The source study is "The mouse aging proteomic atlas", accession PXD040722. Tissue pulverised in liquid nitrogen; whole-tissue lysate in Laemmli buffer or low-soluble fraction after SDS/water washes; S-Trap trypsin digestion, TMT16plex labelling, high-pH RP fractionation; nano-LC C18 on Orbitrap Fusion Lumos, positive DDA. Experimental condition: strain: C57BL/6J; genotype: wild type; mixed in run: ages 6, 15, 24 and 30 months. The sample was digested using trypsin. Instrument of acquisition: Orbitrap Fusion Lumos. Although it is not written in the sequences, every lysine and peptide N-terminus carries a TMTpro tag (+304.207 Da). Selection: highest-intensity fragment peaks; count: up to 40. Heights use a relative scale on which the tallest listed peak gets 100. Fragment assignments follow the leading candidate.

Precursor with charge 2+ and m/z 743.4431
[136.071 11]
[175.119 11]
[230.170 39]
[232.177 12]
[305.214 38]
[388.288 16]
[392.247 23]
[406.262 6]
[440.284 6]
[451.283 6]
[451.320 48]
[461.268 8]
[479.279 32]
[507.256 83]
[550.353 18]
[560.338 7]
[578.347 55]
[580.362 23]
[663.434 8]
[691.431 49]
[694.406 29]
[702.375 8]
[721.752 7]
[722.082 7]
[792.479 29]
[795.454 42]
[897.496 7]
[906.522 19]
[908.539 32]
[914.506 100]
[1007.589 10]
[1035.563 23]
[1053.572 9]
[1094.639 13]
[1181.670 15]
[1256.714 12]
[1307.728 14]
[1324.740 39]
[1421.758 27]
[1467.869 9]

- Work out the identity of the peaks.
  451.320 → y1 +K
580.362 → y2 +E
694.406 → y3 +N
795.454 → y4 +T
908.539 → y5 +L
1094.639 → y7 +SV
392.247 → b1 +S
479.279 → b2 +S
578.347 → b3 +V
691.431 → b4 +L
792.479 → b5 +T
906.522 → b6 +N
1035.563 → b7 +E
461.268 → b2-H2O
560.338 → b3-H2O
451.283 → a2
550.353 → a3
663.434 → a4
305.214 → cleaved tag

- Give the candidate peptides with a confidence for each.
  SSVLTNEK (confidence 0.99)

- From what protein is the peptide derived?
  Sorbin and SH3 domain-containing protein 1 (Sorbs1, Q62417), residues 332 to 339.

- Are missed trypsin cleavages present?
  No site was missed.

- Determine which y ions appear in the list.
  y1, y2, y3, y4, y5 and y7.